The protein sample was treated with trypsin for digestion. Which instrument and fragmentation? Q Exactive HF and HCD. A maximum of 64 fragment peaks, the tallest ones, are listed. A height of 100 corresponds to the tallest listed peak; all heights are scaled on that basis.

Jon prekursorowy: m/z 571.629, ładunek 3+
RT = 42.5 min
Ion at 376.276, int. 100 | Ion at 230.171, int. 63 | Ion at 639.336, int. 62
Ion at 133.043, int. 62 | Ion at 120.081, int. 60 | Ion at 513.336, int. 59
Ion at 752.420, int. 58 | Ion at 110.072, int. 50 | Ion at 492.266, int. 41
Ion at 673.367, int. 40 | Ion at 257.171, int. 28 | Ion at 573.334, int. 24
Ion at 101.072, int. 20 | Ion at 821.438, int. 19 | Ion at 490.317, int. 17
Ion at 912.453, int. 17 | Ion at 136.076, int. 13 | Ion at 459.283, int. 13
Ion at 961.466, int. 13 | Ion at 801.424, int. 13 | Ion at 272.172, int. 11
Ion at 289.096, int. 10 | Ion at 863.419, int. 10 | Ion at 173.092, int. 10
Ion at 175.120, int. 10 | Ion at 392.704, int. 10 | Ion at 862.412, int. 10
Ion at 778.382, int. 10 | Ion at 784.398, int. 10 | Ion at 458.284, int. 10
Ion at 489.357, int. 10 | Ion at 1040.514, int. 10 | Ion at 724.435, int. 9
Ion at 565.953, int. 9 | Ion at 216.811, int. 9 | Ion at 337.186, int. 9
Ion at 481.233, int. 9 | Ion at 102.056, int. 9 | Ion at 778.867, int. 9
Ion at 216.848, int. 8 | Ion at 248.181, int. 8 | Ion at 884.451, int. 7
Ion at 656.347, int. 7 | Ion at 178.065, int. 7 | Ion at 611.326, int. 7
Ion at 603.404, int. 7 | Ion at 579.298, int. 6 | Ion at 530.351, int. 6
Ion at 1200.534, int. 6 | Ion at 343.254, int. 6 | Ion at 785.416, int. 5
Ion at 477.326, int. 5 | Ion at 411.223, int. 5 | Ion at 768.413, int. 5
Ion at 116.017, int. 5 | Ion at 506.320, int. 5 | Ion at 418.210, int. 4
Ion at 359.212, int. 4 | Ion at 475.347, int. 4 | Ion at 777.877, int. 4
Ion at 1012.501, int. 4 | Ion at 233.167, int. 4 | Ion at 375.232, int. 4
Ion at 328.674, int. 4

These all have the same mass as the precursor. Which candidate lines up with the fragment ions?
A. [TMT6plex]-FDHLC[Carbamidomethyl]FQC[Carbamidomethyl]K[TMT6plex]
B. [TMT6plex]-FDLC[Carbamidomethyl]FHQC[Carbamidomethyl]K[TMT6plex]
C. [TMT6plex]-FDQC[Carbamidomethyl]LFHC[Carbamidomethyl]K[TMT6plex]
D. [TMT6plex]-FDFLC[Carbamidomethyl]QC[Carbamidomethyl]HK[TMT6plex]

D, namely [TMT6plex]-FDFLC[Carbamidomethyl]QC[Carbamidomethyl]HK[TMT6plex]. Matching b and y ions: 2 for A, 4 for B, 5 for C and 14 for D.

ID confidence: 0.99
Matched peaks:
- 101.072: imm. Q
- 110.072: imm. H
- 120.081: imm. F
- 133.043: imm. C(cam)
- 230.171: cleaved tag
- 257.171: y2²⁺
- 289.096: C[Carbamidomethyl]Q internal
- 328.674: y3-NH3²⁺
- 337.186: y3²⁺
- 376.276: y1
- 392.704: y4-NH3²⁺
- 481.233: y5²⁺
- 492.266: b2
- 513.336: y2
- 565.953: prec-NH3³⁺
- 639.336: b3
- 656.347: y3-NH3
- 673.367: y3
- 752.420: b4
- 784.398: y4-NH3
- 801.424: y4
- 884.451: a5
- 912.453: b5
- 961.466: y5
- 1040.514: b6
- 1200.534: b7